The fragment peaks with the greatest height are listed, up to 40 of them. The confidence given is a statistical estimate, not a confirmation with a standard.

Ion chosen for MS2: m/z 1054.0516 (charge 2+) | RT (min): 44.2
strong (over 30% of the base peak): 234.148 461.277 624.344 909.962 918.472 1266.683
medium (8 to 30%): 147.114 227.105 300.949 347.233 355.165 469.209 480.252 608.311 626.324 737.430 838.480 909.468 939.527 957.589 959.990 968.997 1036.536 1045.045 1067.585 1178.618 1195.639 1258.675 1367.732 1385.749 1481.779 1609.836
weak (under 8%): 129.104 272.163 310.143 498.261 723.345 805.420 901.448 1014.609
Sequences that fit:
  LGTPEQNTAQQTTIYNLSK (99%)
Formula: C90H147N25O33 | Monoisotopic mass: 2106.0593 Da | Intensity explained: 90% | Bonds covered: 16 of 18 | Order taken from the database: L1-G2, P4-E5
Ions assigned:
147.114	y1
234.148	y2
347.233	y3
461.277	y4
624.344	y5
737.430	y6
838.480	y7
939.527	y8
1067.585	y9
1195.639	y10
1266.683	y11
1367.732	y12
1481.779	y13
1609.836	y14
805.420	y14^2+
918.472	y16^2+
968.997	y17^2+
272.163	b3
498.261	b5
626.324	b6
129.104	y1-H2O
1178.618	y10-NH3
909.468	y16-H2O^2+
909.962	y16-NH3^2+
959.990	y17-H2O^2+
480.252	b5-H2O
608.311	b6-H2O
723.345	b7-NH3
1045.045	precursor-H2O^2+
227.105	int PE
355.165	int PEQ
469.209	int PEQN

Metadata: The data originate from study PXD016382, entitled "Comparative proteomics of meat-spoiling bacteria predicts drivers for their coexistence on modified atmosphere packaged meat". Conditions of this sample: material: bacterial cells; medium: meat simulation medium; time: exponential growth phase. The proteins were cleaved with trypsin. Setup: Q Exactive HF-X, HCD.